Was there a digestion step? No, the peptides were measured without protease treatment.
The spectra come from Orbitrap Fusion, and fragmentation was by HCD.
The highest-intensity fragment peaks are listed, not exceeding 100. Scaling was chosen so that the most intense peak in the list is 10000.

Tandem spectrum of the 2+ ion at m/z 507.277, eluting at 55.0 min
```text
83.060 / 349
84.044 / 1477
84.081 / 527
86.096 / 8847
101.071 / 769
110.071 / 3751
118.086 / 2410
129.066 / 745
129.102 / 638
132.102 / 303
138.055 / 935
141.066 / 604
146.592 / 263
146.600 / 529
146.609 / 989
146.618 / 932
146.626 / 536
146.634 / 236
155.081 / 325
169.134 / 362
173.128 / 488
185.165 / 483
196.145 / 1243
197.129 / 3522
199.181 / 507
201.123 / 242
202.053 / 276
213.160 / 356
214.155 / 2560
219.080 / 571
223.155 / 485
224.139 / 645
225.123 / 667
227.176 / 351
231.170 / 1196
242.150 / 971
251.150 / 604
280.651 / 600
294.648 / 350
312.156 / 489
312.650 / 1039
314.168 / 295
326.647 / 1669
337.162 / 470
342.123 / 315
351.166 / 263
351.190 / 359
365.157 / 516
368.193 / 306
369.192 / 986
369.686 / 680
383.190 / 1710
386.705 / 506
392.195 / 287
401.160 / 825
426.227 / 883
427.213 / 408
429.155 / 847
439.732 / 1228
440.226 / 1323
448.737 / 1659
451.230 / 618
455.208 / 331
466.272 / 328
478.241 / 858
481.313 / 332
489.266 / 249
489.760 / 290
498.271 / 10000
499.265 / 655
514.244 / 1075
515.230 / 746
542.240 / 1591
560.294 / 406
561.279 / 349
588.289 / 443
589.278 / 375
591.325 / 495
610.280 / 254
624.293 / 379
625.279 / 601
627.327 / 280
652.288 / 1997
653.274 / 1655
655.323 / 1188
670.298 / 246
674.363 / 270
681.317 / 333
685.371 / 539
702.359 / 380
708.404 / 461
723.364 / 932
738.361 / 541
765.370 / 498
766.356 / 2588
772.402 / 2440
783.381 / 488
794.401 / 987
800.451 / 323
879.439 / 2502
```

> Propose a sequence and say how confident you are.
QLSGM[+15.9949]HLLV
Certainty: very strong, 99%
Competing matches: none close

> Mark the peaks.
{"p-H2O^2+": 498.271, "imm(L/I)": 86.096, "imm(H)": 110.071, "b7-NH3": 766.356, "a2": 214.155, "b8-NH3": 879.439, "y7": 772.402, "y1": 118.086, "b6-H2O": 652.288, "b7-H2O^2+": 383.190, "b6-H2O^2+": 326.647, "b8^2+": 448.737, "b6-NH3": 653.274, "imm(Q-NH3)": 84.044, "b8-NH3^2+": 440.226, "b8-H2O^2+": 439.732, "y2": 231.170, "b2": 242.150, "int SGM[+15.9949]H": 429.155, "a1": 101.071, "b5-H2O": 515.230, "b2-NH3": 225.123, "b2-H2O": 224.139, "int HL": 251.150, "y6": 685.371, "int LL-CO": 199.181, "y7^2+": 386.705, "b7-H2O": 765.370, "b3-NH3": 312.156, "int LS-CO": 173.128, "b7": 783.381, "int HL-CO": 223.155, "y7-CH4SO": 708.404, "y2-H2O": 213.160, "int LL": 227.176, "y4": 481.313, "int GM[+15.9949]HL": 455.208, "int GM[+15.9949]H": 342.123, "b4-H2O": 368.193, "b7^2+": 392.195, "b6": 670.298, "int LS": 201.123}

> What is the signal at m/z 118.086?
The signal at m/z 118.086 is annotated y1: the last residue (V), charge 1+.

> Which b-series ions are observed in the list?
b2, b6, b7 and b8.

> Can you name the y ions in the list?
y1, y2, y4, y6 and y7.

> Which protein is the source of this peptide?
Hsp70-binding protein 1 (HSPBP1, Q9NZL4), residues 142 to 150.